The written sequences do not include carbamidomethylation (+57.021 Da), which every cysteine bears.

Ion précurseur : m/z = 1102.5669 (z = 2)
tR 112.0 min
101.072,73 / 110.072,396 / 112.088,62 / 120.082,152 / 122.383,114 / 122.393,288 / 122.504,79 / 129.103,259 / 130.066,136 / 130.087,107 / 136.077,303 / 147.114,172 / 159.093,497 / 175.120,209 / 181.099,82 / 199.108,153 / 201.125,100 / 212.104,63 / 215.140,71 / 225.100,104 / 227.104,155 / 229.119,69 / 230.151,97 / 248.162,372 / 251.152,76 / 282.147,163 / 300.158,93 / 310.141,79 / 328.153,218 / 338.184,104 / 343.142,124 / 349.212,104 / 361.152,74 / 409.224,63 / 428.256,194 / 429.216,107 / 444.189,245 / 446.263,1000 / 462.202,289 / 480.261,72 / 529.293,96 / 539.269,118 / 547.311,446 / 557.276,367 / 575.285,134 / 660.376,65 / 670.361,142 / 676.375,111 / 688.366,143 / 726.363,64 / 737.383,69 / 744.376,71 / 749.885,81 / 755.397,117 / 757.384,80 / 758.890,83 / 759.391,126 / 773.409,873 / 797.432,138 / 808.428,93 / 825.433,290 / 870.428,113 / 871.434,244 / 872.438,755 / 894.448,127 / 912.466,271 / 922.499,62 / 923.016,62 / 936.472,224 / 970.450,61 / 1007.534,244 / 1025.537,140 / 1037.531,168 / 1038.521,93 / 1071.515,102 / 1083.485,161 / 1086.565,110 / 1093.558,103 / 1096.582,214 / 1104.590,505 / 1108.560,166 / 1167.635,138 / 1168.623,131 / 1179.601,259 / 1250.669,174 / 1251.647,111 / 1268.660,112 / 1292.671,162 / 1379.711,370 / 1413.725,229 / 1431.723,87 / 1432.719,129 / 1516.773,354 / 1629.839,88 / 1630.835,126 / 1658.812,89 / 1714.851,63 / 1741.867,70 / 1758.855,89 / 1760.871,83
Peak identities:
m/z 110.072: Imm-H
m/z 129.103: y1-H2O
m/z 130.087: y1-NH3
m/z 136.077: Imm-Y
m/z 147.114: y1
m/z 159.093: Imm-W
m/z 181.099: int. TP-H2O
m/z 199.108: int. TP
m/z 201.125: int. SI
m/z 215.140: int. TL
m/z 225.100: int. HS
m/z 227.104: int. PE
m/z 230.151: y2-H2O
m/z 248.162: y2
m/z 251.152: int. LH
m/z 282.147: int. TPT-H2O
m/z 300.158: int. TPT
m/z 310.141: int. PET-H2O
m/z 328.153: int. PET
m/z 338.184: int. LHS
m/z 343.142: b3-H2O
m/z 349.212: y3
m/z 361.152: b3
m/z 409.224: int. HSIA
m/z 428.256: y4-H2O
m/z 444.189: b4-H2O
m/z 446.263: y4
m/z 462.202: b4
m/z 529.293: y5-H2O
m/z 547.311: y5
m/z 557.276: b5-H2O
m/z 575.285: b5
m/z 660.376: a6
m/z 670.361: b6-H2O
m/z 688.366: b6
m/z 749.885: y14-H2O^2
m/z 755.397: y7-H2O
m/z 758.890: y14^2
m/z 759.391: y14^2 M+1
m/z 773.409: y7
m/z 797.432: a7
m/z 825.433: b7
m/z 894.448: b8-H2O
m/z 912.466: b8
m/z 922.499: y17^2
m/z 936.472: y8
m/z 1007.534: b9-H2O
m/z 1025.537: b9
m/z 1037.531: y9
m/z 1093.558: parent-H2O^2
m/z 1096.582: b10
m/z 1108.560: y10
m/z 1167.635: b11
m/z 1179.601: y11
m/z 1250.669: b12-H2O
m/z 1268.660: b12
m/z 1292.671: y12
m/z 1379.711: y13
m/z 1413.725: b13-H2O
m/z 1431.723: b13
m/z 1432.719: b13 M+1
m/z 1516.773: y14
m/z 1629.839: y15
m/z 1630.835: y15 M+1
m/z 1758.855: b16
ID: SSWTLLHSIAATYPETPTTK
Confidence in the match: almost certain, 99%
Other candidates: none close
Modifications: none
Elemental formula: C100H154N24O32
Bonds covered: 16 of 19
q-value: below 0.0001
Protein: Sulfhydryl oxidase (ERV1, A0A1D8PSD6)
Position in protein: 84-103
Taxon: Candida albicans
Measured neutral mass: 2203.119 Da
Order not fixed by the main ion series: S1-W3, P14-E15

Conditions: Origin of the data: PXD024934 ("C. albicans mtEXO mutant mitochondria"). Taxonomy: Candida albicans. Sample conditions: material: isolated mitochondria; extract: FASP trypsin digest. The protease used was trypsin. Instrument = LTQ Orbitrap Elite; fragmentation = HCD.